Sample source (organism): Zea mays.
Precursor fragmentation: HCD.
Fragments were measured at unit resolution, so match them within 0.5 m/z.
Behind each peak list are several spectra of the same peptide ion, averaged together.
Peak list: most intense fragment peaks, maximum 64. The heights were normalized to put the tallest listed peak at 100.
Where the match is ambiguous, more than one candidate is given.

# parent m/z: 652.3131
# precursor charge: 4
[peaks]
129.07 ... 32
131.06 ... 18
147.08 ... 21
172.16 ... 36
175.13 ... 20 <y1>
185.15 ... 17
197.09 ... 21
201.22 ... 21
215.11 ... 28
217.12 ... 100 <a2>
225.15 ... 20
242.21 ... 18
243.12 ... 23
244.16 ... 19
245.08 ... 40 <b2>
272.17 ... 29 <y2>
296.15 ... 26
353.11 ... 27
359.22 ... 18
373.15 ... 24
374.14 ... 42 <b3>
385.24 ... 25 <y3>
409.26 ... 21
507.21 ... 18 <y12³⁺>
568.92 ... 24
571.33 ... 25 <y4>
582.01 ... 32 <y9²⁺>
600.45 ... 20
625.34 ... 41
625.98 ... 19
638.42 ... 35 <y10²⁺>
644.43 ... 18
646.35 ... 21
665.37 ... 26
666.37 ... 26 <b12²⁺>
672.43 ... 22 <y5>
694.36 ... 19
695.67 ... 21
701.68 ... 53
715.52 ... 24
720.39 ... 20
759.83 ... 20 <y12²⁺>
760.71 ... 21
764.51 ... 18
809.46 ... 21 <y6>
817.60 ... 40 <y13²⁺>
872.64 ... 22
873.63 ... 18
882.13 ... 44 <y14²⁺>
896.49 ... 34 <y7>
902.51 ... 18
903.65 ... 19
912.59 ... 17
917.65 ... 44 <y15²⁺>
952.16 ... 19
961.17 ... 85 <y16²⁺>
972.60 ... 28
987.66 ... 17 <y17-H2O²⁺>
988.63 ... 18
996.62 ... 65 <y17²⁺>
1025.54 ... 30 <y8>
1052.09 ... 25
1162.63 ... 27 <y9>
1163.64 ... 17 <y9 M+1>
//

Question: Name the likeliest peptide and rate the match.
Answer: MLELQASAEDNELHESHTWLPR (prob. 0.99)

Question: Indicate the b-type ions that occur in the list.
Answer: b2, b3 and b12.

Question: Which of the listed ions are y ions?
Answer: y1, y2, y3, y4, y5, y6, y7, y8, y9, y10, y12, y13, y14, y15, y16 and y17.